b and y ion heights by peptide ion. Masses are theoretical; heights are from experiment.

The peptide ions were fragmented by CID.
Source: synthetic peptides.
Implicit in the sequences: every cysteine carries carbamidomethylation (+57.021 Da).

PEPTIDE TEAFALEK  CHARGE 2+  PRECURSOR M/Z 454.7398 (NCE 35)
147.113	1	y(1)+
231.098	38	b(2)+
276.155	2	y(2)+
302.135	7	b(3)+
304.176	1	y(5)++
339.695	1	y(6)++
389.239	1	y(3)+
404.216	1	y(7)++
449.203	1	b(4)+
460.277	3	y(4)+
520.240	1	b(5)+
607.345	14	y(5)+
633.324	1	b(6)+
678.382	100	y(6)+
762.367	1	b(7)+
807.425	2	y(7)+

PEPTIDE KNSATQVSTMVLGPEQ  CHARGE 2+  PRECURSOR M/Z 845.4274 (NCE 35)
243.145	1	b(2)+
276.119	2	y(2)+
330.177	1	b(3)+
373.172	26	y(3)+
401.214	2	b(4)+
408.714	1	b(8)++
430.193	62	y(4)+
459.238	1	b(9)++
502.262	5	b(5)+
543.277	55	y(5)+
574.292	1	b(11)++
630.321	10	b(6)+
642.346	32	y(6)+
659.345	3	b(13)++
707.872	4	b(14)++
729.389	52	b(7)+
772.393	42	b(15)++
773.386	23	y(7)+
816.421	16	b(8)+
874.434	8	y(8)+
917.469	10	b(9)+
961.466	41	y(9)+
1048.509	28	b(10)+
1060.534	13	y(10)+
1147.578	69	b(11)+
1188.593	6	y(11)+
1260.662	100	b(12)+
1289.641	5	y(12)+
1317.683	32	b(13)+
1360.678	1	y(13)+
1414.736	1	b(14)+
1447.710	2	y(14)+
1543.778	4	b(15)+
1561.753	1	y(15)+

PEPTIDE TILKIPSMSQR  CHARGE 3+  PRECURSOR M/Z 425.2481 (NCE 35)
152.092	1	y(2)++
175.119	1	y(1)+
195.608	1	y(3)++
215.139	20	b(2)+
261.129	1	y(4)++
285.205	1	b(5)++
303.178	1	y(2)+
304.645	1	y(5)++
328.223	1	b(3)+
333.731	1	b(6)++
353.171	2	y(6)++
377.247	2	b(7)++
390.210	4	y(3)+
409.713	1	y(7)++
442.767	1	b(8)++
456.318	1	b(4)+
473.761	7	y(8)++
486.283	1	b(9)++
521.250	25	y(4)+
530.303	100	y(9)++
569.402	1	b(5)+
586.845	2	y(10)++
608.282	1	y(5)+
666.455	1	b(6)+
705.335	4	y(6)+
753.487	1	b(7)+
818.419	2	y(7)+
884.527	1	b(8)+

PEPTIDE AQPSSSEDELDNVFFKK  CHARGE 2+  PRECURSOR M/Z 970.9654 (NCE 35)
275.208	1	y(2)+
297.156	1	b(3)+
384.188	1	b(4)+
422.276	10	y(3)+
471.220	2	b(5)+
558.252	2	b(6)+
569.345	31	y(4)+
570.308	8	y(9)++
627.822	1	y(10)++
668.413	8	y(5)+
687.294	7	b(7)+
692.343	1	y(11)++
779.375	19	y(13)++
782.456	100	y(6)+
802.321	9	b(8)+
822.891	10	y(14)++
897.483	31	y(7)+
897.913	31	b(16)++
931.364	7	b(9)+
935.447	5	y(16)++
1010.567	24	y(8)+
1044.448	10	b(10)+
1139.609	41	y(9)+
1159.475	42	b(11)+
1254.636	34	y(10)+
1273.518	4	b(12)+
1372.586	17	b(13)+
1383.679	12	y(11)+
1470.711	19	y(12)+
1519.655	8	b(14)+
1557.743	17	y(13)+
1644.775	4	y(14)+
1666.723	6	b(15)+
1741.828	61	y(15)+
1794.818	3	b(16)+

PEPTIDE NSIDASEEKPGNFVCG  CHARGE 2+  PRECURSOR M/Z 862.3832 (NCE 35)
315.166	3	b(3)+
335.138	4	y(3)+
430.193	4	b(4)+
482.207	5	y(4)+
501.230	6	b(5)+
504.234	1	y(9)++
536.251	1	b(10)++
564.762	1	b(11)++
588.262	6	b(6)+
596.250	1	y(5)+
612.272	1	y(11)++
653.271	1	y(6)+
695.318	6	b(13)++
705.304	2	y(13)++
717.305	8	b(7)+
744.852	8	b(14)++
750.324	100	y(7)+
761.846	15	y(14)++
805.362	3	y(15)++
824.867	23	b(15)++
846.348	32	b(8)+
878.419	41	y(8)+
974.443	62	b(9)+
1007.461	26	y(9)+
1071.495	1	b(10)+
1128.517	2	b(11)+
1136.504	18	y(10)+
1223.536	30	y(11)+
1242.560	13	b(12)+
1294.573	13	y(12)+
1389.628	19	b(13)+
1409.600	23	y(13)+
1488.697	62	b(14)+
1522.684	2	y(14)+
1609.716	1	y(15)+

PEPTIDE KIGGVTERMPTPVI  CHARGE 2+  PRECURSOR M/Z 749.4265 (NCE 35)
231.170	1	y(2)+
242.186	3	b(2)+
299.208	2	b(3)+
328.223	17	y(3)+
343.198	1	b(7)++
356.229	1	b(4)+
407.236	1	y(7)++
421.248	1	b(8)++
429.271	2	y(4)+
455.298	16	b(5)+
486.768	3	b(9)++
522.281	1	y(9)++
526.324	6	y(5)+
535.295	5	b(10)++
556.345	3	b(6)+
571.816	5	y(10)++
585.819	11	b(11)++
600.326	2	y(11)++
628.837	2	y(12)++
634.345	8	b(12)++
657.364	6	y(6)+
683.879	100	b(13)++
685.379	15	y(13)++
685.388	15	b(7)+
813.465	13	y(7)+
841.489	6	b(8)+
942.508	11	y(8)+
972.530	17	b(9)+
1043.555	41	y(9)+
1069.582	2	b(10)+
1142.624	7	y(10)+
1170.630	24	b(11)+
1199.645	6	y(11)+
1256.667	54	y(12)+
1267.683	1	b(12)+
1366.751	1	b(13)+
1369.751	18	y(13)+

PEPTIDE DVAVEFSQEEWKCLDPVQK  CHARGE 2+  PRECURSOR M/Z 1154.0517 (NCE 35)
374.240	2	y(3)+
385.208	2	b(4)+
471.293	100	y(4)+
514.251	4	b(5)+
586.320	10	y(5)+
587.308	4	y(9)++
661.319	6	b(6)+
699.404	4	y(6)+
716.350	1	y(11)++
748.351	2	b(7)+
780.380	1	y(12)++
804.854	1	b(13)++
859.434	28	y(7)+
861.396	5	b(14)++
876.410	3	b(8)+
897.430	17	y(14)++
961.951	7	y(15)++
967.435	1	b(16)++
987.529	21	y(8)+
1005.452	8	b(9)+
1011.485	10	y(16)++
1047.004	15	y(17)++
1080.999	2	b(18)++
1134.495	9	b(10)+
1173.609	16	y(9)+
1302.651	18	y(10)+
1320.574	12	b(11)+
1431.694	11	y(11)+
1448.669	2	b(12)+
1559.752	6	y(12)+
1608.700	4	b(13)+
1646.784	13	y(13)+
1721.784	12	b(14)+
1793.853	7	y(14)+
1836.811	86	b(15)+
1922.895	4	y(15)+
1933.864	1	b(16)+

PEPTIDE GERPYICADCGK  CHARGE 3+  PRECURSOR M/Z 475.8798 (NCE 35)
147.113	1	y(1)+
172.090	1	b(3)++
187.071	2	b(2)+
204.134	2	y(2)+
240.100	1	y(4)++
275.618	6	y(5)++
302.148	2	b(5)++
343.172	4	b(3)+
355.633	73	y(6)++
358.690	66	b(6)++
364.165	11	y(3)+
412.175	15	y(7)++
438.705	100	b(7)++
440.225	6	b(4)+
479.192	1	y(4)+
493.707	1	y(8)++
531.737	3	b(9)++
542.234	4	y(9)++
550.229	75	y(5)+
603.289	25	b(5)+
611.753	3	b(10)++
620.284	17	y(10)++
640.263	1	b(11)++
710.260	69	y(6)+
716.373	34	b(6)+
823.344	2	y(7)+
876.403	2	b(7)+
947.440	1	b(8)+
986.407	1	y(8)+
1062.467	1	b(9)+
1083.460	1	y(9)+

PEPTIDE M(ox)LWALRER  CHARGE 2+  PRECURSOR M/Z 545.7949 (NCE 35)
175.119	42	y(1)+
261.127	15	b(2)+
287.177	5	y(4)++
304.162	13	y(2)+
322.696	4	y(5)++
415.735	32	y(6)++
447.206	31	b(3)+
458.739	3	b(7)++
460.263	8	y(3)+
472.277	18	y(7)++
518.243	20	b(4)+
573.347	10	y(4)+
631.327	4	b(5)+
644.384	18	y(5)+
787.428	8	b(6)+
830.463	14	y(6)+
916.471	100	b(7)+
943.547	1	y(7)+

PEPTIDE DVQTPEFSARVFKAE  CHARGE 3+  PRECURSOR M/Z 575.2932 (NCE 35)
215.103	19	b(2)+
219.098	1	y(2)+
297.168	1	y(5)++
343.161	14	b(3)+
347.193	1	y(3)+
375.219	1	y(6)++
410.737	2	y(7)++
444.209	26	b(4)+
454.253	6	y(8)++
494.261	1	y(4)+
527.788	4	y(9)++
541.262	1	b(5)+
566.275	1	b(10)++
592.309	2	y(10)++
593.329	1	y(5)+
615.809	1	b(11)++
640.835	89	y(11)++
670.304	1	b(6)+
689.344	1	b(12)++
691.359	95	y(12)++
755.388	100	y(13)++
788.910	1	b(14)++
804.923	1	y(14)++
817.373	1	b(7)+
820.468	1	y(7)+
904.405	1	b(8)+
907.500	1	y(8)+
975.442	1	b(9)+
1054.568	1	y(9)+
1183.611	1	y(10)+
1280.663	1	y(11)+

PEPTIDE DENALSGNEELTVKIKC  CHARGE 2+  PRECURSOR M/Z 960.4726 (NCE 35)
307.143	18	y(2)+
359.120	10	b(3)+
420.228	17	y(3)+
430.157	30	b(4)+
543.241	10	b(5)+
548.323	65	y(4)+
560.308	1	y(9)++
617.329	2	y(10)++
630.273	13	b(6)+
645.840	2	y(11)++
647.391	20	y(5)+
687.294	3	b(7)+
689.356	6	y(12)++
745.898	20	y(13)++
748.439	45	y(6)+
781.416	22	y(14)++
801.337	6	b(8)+
807.404	11	b(15)++
838.438	45	y(15)++
861.523	38	y(7)+
871.452	71	b(16)++
902.959	89	y(16)++
930.380	15	b(9)+
990.565	23	y(8)+
1059.422	12	b(10)+
1119.608	17	y(9)+
1172.507	12	b(11)+
1233.651	12	y(10)+
1273.554	16	b(12)+
1290.672	57	y(11)+
1372.623	17	b(13)+
1377.704	100	y(12)+
1490.788	26	y(13)+
1500.718	2	b(14)+
1561.825	5	y(14)+
1613.802	46	b(15)+
1675.868	1	y(15)+
1741.897	5	b(16)+
1804.911	1	y(16)+

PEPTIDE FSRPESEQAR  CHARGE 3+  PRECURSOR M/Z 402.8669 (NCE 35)
175.119	4	y(1)+
187.611	2	y(3)++
196.108	1	b(3)++
235.108	11	b(2)+
246.156	12	y(2)+
252.132	1	y(4)++
295.648	8	y(5)++
309.156	12	b(5)++
352.672	12	b(6)++
360.170	1	y(6)++
374.215	36	y(3)+
391.209	36	b(3)+
408.696	11	y(7)++
417.193	22	b(7)++
486.746	40	y(8)++
503.257	10	y(4)+
516.741	2	b(9)++
530.263	100	y(9)++
590.289	10	y(5)+
617.304	10	b(5)+
704.336	4	b(6)+
719.332	1	y(6)+
816.385	1	y(7)+
833.379	2	b(7)+
961.437	1	b(8)+

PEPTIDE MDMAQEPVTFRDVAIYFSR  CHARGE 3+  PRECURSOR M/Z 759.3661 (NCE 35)
247.075	6	b(2)+
262.151	1	y(2)+
286.645	1	y(4)++
343.187	1	y(5)++
378.115	10	b(3)+
409.219	5	y(3)+
428.240	1	y(7)++
449.152	8	b(4)+
485.753	1	y(8)++
563.804	5	y(9)++
572.283	9	y(4)+
577.211	10	b(5)+
637.338	12	y(10)++
653.800	3	b(11)++
685.367	8	y(5)+
687.862	14	y(11)++
706.253	19	b(6)+
711.313	7	b(12)++
737.396	14	y(12)++
756.404	1	y(6)+
785.922	100	y(13)++
796.366	7	b(14)++
852.908	3	b(15)++
855.472	2	y(7)+
902.375	6	b(8)+
914.473	94	y(15)++
934.440	3	b(16)++
970.499	2	y(8)+
1003.422	3	b(9)+
1007.974	5	b(17)++
1051.490	5	b(18)++
1126.600	1	y(9)+
1150.491	1	b(10)+
1273.669	1	y(10)+
1306.592	1	b(11)+
1374.716	1	y(11)+